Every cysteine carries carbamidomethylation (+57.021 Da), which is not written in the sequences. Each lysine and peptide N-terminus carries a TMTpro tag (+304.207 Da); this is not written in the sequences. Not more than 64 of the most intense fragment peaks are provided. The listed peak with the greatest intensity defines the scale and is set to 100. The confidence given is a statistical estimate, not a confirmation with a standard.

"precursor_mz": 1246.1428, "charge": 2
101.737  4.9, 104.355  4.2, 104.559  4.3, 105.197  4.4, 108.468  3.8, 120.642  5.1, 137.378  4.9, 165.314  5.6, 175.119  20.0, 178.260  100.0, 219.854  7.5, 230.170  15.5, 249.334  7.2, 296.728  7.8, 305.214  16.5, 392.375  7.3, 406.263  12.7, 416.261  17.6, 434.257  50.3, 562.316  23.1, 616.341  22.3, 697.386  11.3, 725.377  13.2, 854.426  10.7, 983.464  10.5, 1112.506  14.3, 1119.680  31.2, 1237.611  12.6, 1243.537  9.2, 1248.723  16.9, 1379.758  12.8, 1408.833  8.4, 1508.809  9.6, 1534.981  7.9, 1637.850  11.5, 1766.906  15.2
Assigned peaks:
- y1, 175.119
- tag ion, 305.214
- a1, 406.263
- y3, 416.261
- b1, 434.257
- b2, 562.316
- y5, 616.341
- a3, 697.386
- b3, 725.377
- b4, 854.426
- b5, 983.464
- b6, 1112.506
- y7, 1119.680
- prec-NH3++, 1237.611
- b7, 1243.537
- y8, 1248.723
- y9, 1379.758
- y10, 1508.809
- y11, 1637.850
Peptide call: EQYEEEMEAKAELQR (0.99)
PTMs: only the fixed ones
Calculated mass: 2490.2557 Da
Explained intensity: 60%
Backbone bonds with an ion: 11 of 14
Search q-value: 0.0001
Protein: Myosin-6 (Myh6, Q02566)
Location: 1347-1361
Neutral mass: 2490.271 Da

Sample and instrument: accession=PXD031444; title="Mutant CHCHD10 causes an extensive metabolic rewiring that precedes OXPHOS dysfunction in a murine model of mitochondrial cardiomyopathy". Organism(s): Mus musculus. Sample details: material: heart. Proteolysis: trypsin. Instrument: Orbitrap Fusion Lumos (fragmentation by HCD).